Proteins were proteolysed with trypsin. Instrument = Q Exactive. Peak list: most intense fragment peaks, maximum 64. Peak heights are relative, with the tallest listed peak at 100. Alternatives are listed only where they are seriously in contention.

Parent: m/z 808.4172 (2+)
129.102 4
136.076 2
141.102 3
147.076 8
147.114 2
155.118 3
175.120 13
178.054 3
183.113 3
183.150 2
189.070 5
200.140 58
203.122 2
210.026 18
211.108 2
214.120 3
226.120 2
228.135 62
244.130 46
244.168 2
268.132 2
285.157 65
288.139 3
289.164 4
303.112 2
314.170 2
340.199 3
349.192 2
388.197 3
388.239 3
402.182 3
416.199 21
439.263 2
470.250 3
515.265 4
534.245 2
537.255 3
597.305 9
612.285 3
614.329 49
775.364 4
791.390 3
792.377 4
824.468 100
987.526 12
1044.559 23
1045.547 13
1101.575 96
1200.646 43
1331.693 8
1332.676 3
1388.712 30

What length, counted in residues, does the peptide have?
It has 15 residues.

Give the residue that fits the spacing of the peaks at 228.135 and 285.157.
Gap: 57.022 | Match: glycine (G) | Residue mass: 57.021

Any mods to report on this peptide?
Modifications to report: none.

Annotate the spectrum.
- 136.076: Y immonium
- 175.120: y1+
- 189.070: GM internal
- 200.140: a2+
- 211.108: b2-NH3+
- 214.120: VN internal
- 228.135: b2+
- 268.132: b3-NH3+
- 285.157: b3+
- 288.139: GMV internal
- 289.164: y2+
- 416.199: b4+
- 515.265: b5+
- 597.305: y5-NH3+
- 612.285: b7-NH3+
- 614.329: y5+
- 792.377: b8+
- 824.468: y7+
- 987.526: y8+
- 1044.559: y9+
- 1101.575: y10+
- 1200.646: y11+
- 1331.693: y12+
- 1388.712: y13+

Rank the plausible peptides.
NIGMVGGYPIPEVNR [almost certain, 99%]

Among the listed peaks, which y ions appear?
y1, y2, y5, y7, y8, y9, y10, y11, y12 and y13.

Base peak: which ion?
m/z 824.468: y7+, the last 7 residues (PIPEVNR), charge 1+.

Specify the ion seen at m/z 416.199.
At m/z 416.199: b4+, corresponding to the first 4 residues (NIGM), charge 1+.